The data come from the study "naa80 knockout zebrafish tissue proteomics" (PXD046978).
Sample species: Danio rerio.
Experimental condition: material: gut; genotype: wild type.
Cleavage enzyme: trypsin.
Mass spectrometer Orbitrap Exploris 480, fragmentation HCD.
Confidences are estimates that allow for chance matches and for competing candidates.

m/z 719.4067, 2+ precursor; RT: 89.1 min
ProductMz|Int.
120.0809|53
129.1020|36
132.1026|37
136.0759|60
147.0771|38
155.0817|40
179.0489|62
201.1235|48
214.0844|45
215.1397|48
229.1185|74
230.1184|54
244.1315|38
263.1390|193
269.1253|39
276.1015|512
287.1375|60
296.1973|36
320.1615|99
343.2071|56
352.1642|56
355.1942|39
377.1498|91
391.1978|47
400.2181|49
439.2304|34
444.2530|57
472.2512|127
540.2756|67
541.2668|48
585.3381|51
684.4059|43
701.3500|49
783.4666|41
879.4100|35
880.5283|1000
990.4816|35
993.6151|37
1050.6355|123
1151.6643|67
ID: ANTTGLPVVLPAER
Chance of being right: 99%
Mods: none; Theoretical neutral mass: 1436.7987 Da; Precursor mass error: +0.1 ppm; Matched intensity: 45%; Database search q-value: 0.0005; Protein: FGGY carbohydrate kinase domain-containing protein (fggy, Q6NUW9); Location: 464-477; Organism: Danio rerio; Precursor neutral mass: 1436.799 Da
Labelled peaks: b3-18 = 269.13 | b3 = 287.14 | internal PVV = 296.20 | y4 = 472.25 | b6-18 = 540.28 | b6-17 = 541.27 | y5 = 585.34 | y6 = 684.41 | y7 = 783.47 | y8 = 880.53 | y9 = 993.62 | y10 = 1050.64